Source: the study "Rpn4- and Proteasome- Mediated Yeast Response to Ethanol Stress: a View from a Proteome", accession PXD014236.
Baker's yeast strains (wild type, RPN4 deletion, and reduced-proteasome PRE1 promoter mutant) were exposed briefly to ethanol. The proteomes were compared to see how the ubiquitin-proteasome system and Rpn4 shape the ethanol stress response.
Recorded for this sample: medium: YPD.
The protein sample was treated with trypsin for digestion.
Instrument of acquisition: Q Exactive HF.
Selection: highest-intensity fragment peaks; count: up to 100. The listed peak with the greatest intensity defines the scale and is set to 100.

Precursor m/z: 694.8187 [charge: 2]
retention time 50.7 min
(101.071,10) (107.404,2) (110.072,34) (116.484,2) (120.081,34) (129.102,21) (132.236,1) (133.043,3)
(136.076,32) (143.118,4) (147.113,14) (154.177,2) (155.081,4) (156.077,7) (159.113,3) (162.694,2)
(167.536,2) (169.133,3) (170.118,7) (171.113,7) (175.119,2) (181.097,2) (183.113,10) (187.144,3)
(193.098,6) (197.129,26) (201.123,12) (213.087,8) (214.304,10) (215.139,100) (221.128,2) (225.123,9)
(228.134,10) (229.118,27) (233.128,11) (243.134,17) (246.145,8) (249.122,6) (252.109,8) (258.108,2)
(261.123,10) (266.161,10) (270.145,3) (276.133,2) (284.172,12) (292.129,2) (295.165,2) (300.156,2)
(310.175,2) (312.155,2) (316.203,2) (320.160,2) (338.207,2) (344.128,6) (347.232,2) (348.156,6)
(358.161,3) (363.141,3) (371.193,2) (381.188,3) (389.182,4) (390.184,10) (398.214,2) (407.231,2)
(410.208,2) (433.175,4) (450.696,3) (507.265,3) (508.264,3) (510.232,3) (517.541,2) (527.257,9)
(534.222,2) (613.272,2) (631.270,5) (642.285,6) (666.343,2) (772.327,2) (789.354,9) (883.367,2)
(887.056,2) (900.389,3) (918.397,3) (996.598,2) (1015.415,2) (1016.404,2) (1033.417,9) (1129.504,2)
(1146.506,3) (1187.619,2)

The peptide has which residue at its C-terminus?
It is lysine (K).

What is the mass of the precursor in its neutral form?
Subtract 1.00728 from the m/z and multiply the result by 2: 1387.623 Da.

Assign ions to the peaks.
Imm-H at 110.072 | Imm-F at 120.081 | y1-H2O at 129.102 | y1 at 147.113 | int. LD-CO at 201.123 | a2 at 215.139 | b2-H2O at 225.123 | int. LD at 229.118 | b2 at 243.134 | int. NH at 252.109 | y2-H2O at 266.161 | y2 at 284.172 | b3-H2O at 338.207 | int. LDE at 358.161 | y3-NH3 at 381.188 | y3 at 398.214 | y7-H2O²⁺ at 450.696 | y4-NH3 at 510.232 | y4 at 527.257 | y5 at 642.285 | y6-NH3 at 772.327 | y6 at 789.354 | y7-H2O at 900.389 | y7 at 918.397 | y8-H2O at 1015.415 | y8-NH3 at 1016.404 | y8 at 1033.417 | y9 at 1146.506

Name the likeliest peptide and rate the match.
{"EILDEFDENHK": 0.99}

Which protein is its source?
Tryptophan synthase (TRP5, P00931), residues 291 to 301.

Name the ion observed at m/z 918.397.
The peak at m/z 918.397 belongs to y7, i.e. the last 7 residues (EFDENHK), charge 1+.